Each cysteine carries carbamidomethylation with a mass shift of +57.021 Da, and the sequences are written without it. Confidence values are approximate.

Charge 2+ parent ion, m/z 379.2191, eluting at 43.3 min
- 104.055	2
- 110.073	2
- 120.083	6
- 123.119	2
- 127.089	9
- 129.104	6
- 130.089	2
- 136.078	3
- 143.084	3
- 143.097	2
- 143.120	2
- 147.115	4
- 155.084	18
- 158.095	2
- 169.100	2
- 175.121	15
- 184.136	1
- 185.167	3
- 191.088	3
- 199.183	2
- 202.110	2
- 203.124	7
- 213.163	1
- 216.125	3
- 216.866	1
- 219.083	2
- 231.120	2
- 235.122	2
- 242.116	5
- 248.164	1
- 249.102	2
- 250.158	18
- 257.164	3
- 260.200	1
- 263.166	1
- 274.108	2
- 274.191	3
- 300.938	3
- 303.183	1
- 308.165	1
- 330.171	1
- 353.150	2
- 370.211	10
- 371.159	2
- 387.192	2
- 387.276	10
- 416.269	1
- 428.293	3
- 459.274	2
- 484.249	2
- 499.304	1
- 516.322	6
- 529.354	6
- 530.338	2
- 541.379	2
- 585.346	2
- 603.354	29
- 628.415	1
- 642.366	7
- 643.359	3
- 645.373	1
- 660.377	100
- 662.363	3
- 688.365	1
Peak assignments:
mz,ion
175.121,y1 +R
274.191,y2 +V
387.276,y3 +L
516.322,y4 +E
603.354,y5 +S
660.377,y6 +G
155.084,b2 +PG
242.116,b3 +S
371.159,b4 +E
484.249,b5 +L
158.095,y1-NH3
257.164,y2-NH3
585.346,y5-H2O
642.366,y6-H2O
353.150,b4-H2O
127.089,a2
370.211,precursor-H2O^2+
185.167,int(LV-CO)
213.163,int(LV)
274.108,int(GSE)
330.171,int(SEL)
387.192,int(GSEL)
Putative peptide: PGSELVR
Chance of being right: 0.99
Other possibilities: none in contention
PTMs: none; Elemental formula: C32H56N10O11; Calculated monoisotopic mass: 756.4130 Da; Observed mass: 756.424 Da; Order not fixed by the main ion series: none

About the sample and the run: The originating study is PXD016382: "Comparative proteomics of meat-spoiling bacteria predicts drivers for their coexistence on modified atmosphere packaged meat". The sample: material: bacterial cells; medium: meat simulation medium; time: exponential growth phase. Protease: trypsin. MS instrument: Q Exactive HF-X | fragmentation: HCD.